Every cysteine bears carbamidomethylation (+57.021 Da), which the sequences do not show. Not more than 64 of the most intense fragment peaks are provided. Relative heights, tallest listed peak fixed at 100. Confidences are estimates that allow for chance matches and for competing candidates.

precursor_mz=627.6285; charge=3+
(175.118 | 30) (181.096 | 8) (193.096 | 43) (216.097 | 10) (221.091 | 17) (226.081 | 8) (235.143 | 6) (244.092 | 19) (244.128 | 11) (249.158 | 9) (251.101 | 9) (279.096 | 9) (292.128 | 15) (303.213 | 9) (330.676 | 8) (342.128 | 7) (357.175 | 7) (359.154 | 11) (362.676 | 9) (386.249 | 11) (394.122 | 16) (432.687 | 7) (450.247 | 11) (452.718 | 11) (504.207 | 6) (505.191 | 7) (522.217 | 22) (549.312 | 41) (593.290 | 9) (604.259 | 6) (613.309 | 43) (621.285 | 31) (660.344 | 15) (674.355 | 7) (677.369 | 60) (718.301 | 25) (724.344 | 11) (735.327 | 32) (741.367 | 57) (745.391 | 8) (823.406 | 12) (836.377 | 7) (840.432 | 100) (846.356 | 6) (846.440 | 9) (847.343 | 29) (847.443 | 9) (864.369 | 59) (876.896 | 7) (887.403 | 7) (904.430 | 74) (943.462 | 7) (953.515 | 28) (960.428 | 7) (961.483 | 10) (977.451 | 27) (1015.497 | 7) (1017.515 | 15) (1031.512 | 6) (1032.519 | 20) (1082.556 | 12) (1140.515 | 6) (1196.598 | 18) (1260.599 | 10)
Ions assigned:
175.118: y1
216.097: int(NE-CO)
226.081: int(NE-H2O)
244.092: int(NE)
244.128: b2
251.101: int(DY-CO)
279.096: int(DY)
292.128: int(YQ)
303.213: y2
342.128: b3-NH3
357.175: int(NEL)
359.154: b3
362.676: y5-NH3^2
386.249: y3-CH4SO
394.122: int(DDY)
432.687: b7^2
450.247: y3
452.718: y6^2
504.207: b4-H2O
505.191: b4-NH3
522.217: b4
549.312: y4-CH4SO
593.290: a5
604.259: b5-NH3
613.309: y4
621.285: b5
677.369: y5-CH4SO
718.301: b6-NH3
724.344: y5-NH3
735.327: b6
741.367: y5
836.377: a7
840.432: y6-CH4SO
846.356: b7-H2O
847.343: b7-NH3
864.369: b7
876.896: y13^2
887.403: y6-NH3
904.430: y6
953.515: y7-CH4SO
960.428: b8-NH3
977.451: b8
1017.515: y7
1082.556: y8-CH4SO
1140.515: b9
1196.598: y9-CH4SO
1260.599: y9
Best match: KDDYVNELYQYM[+15.9949]KR
Assignment confidence: 99%
Could also be: none in contention
Modifications: oxidation on M12
Error: -7.3 ppm
Explained intensity: 83%
Backbone bonds with an ion: 13 of 13
From protein: tRNA--hydroxylase (Fjoh_3409, A5FEF3)
Location: 87-100
Organism: Flavobacterium johnsoniae
Observed mass: 1879.864 Da
Order not shown by the fragments: none

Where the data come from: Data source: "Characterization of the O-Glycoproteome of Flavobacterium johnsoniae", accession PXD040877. Origin (species): Flavobacterium johnsoniae UW101. The sample: strain: UW101; material: soluble fraction; extract: SDS-PAGE gel bands, trypsin digest. The proteins underwent trypsin digestion. Source instrument: Orbitrap Fusion Lumos.